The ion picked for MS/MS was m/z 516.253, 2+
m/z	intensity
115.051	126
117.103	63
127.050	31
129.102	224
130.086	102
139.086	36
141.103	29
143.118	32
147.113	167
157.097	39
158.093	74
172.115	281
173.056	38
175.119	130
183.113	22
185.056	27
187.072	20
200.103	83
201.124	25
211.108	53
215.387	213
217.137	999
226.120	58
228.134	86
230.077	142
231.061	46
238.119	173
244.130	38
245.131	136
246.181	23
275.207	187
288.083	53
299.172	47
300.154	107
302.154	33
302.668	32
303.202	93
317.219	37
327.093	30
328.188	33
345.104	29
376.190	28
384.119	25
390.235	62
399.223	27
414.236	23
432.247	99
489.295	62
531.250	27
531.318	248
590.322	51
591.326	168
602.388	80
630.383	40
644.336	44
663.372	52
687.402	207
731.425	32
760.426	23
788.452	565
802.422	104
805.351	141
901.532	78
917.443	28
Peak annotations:
- 147.11: y1 +K
- 246.18: y2 +V
- 303.20: y3 +G
- 432.25: y4 +E
- 531.32: y5 +V
- 630.38: y6 +V
- 687.40: y7 +G
- 802.42: y8 +D
- 917.44: y9 +D
- 115.05: b2 +GG
- 230.08: b3 +D
- 345.10: b4 +D
- 129.10: y1-H2O
- 130.09: y1-NH3
- 414.24: y4-H2O
- 327.09: b4-H2O
- 384.12: b5-H2O
- 288.08: GDD internal
- 328.19: VVE internal
Top hit: GGDDGVVEGVK
Est. probability: 99%
Mods: none
Theoretical neutral mass: 1030.4931 Da
Bonds covered: 9 of 10
Source protein: Uncharacterized protein (LOC100827723, I1IQE0)
Peptide ends: one end was not made by the enzyme

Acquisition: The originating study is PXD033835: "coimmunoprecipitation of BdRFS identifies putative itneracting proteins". Organism: Brachypodium distachyon. Sample details: material: leaf; health: healthy; extract: co-immunoprecipitation eluate, in-gel trypsin digest. Proteolysis was carried out with trypsin. The measurements were made on Q Exactive HF. Peaks come from MaxQuant's processed lists, in which most multiply charged fragments are given as 1+.